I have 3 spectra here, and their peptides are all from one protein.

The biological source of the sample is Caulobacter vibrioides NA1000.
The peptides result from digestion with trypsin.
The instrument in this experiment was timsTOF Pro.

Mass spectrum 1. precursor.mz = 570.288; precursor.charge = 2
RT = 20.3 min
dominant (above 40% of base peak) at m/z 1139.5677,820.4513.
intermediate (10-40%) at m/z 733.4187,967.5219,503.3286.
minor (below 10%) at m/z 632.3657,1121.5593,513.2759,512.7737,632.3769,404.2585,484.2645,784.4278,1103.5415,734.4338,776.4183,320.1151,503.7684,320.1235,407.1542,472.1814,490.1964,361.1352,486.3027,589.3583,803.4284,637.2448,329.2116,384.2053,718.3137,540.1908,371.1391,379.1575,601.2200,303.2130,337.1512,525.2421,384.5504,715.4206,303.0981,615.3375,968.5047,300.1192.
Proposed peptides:
- DGFSTEVTKR [very high]
Annotated peaks: 303.2130 [y_2] | 320.1235 [b_3] | 379.1575 [a_4] | 404.2585 [y_3] | 407.1542 [b_4] | 484.2645 [y_8++] | 486.3027 [y_4-NH3] | 490.1964 [b_5-H2O] | 503.3286 [y_4] | 503.7684 [y_9-H2O++] | 512.7737 [y_9++] | 513.2759 [y_9++ isotope] | 632.3769 [y_5] | 637.2448 [b_6] | 733.4187 [y_6] | 803.4284 [y_7-NH3] | 820.4513 [y_7] | 967.5219 [y_8] | 1139.5677 [precursor]

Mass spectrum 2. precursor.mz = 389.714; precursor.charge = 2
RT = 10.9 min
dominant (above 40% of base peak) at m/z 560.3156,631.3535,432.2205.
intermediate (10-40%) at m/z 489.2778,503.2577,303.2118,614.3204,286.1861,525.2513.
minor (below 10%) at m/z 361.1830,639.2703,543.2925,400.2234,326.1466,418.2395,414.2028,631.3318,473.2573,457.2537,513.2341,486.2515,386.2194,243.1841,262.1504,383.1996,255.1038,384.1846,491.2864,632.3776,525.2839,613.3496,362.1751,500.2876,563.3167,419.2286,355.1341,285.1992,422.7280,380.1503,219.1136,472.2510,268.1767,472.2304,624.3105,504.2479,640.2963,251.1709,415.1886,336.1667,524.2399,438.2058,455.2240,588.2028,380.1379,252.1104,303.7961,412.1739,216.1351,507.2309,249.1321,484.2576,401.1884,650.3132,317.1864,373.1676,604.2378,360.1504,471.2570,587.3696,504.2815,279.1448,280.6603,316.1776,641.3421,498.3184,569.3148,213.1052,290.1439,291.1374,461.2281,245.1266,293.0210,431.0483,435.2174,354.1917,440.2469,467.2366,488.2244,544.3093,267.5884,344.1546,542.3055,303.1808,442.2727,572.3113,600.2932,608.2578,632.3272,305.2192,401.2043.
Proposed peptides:
- FAAADRK [very high]
Annotated peaks: 219.1136 [b_2] | 262.1504 [a_3] | 280.6603 [y_5++] | 286.1861 [y_2-NH3] | 303.2118 [y_2] | 316.1776 [y_6++] | 361.1830 [b_4] | 400.2234 [y_3-H2O] | 418.2395 [y_3] | 472.2510 [y_4-NH3] | 489.2778 [y_4] | 542.3055 [y_5-H2O] | 543.2925 [y_5-NH3] | 560.3156 [y_5] | 613.3496 [y_6-H2O] | 614.3204 [y_6-NH3] | 631.3535 [y_6] | 632.3272 [b_6]

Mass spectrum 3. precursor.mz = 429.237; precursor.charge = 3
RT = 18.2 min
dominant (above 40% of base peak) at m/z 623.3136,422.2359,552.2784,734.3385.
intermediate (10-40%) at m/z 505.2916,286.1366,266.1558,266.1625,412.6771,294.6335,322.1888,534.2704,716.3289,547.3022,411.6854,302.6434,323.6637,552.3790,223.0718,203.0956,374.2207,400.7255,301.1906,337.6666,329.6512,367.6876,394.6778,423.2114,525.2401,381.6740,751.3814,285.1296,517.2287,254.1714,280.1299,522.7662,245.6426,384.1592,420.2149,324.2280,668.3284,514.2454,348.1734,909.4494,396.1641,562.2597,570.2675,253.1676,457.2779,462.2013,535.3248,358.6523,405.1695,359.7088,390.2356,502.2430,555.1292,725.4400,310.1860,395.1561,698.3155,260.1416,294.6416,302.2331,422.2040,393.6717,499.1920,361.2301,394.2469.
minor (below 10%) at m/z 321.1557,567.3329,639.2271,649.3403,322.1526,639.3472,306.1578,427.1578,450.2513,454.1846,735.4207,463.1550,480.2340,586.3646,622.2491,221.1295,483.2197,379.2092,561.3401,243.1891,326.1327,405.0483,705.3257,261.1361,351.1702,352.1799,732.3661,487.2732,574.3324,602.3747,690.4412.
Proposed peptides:
- LKHGVQAETFR [very high]
Annotated peaks: 322.1888 [y_2] | 361.2301 [b_3-H2O] | 514.2454 [y_9-NH3++] | 522.7662 [y_9++] | 534.2704 [y_4-H2O] | 535.3248 [b_5] | 547.3022 [b_10-H2O++] | 552.2784 [y_4] | 623.3136 [y_5] | 734.3385 [y_6-NH3] | 751.3814 [y_6]

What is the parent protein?
Methylenetetrahydrofolate--tRNA-(uracil-5-)-methyltransferase TrmFO (trmFO, Q9A566).

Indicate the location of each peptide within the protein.
DGFSTEVTKR (110-119), LKHGVQAETFR (308-318), FAAADRK (383-389).

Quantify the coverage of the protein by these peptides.
Covered residues: 28/474 (6%).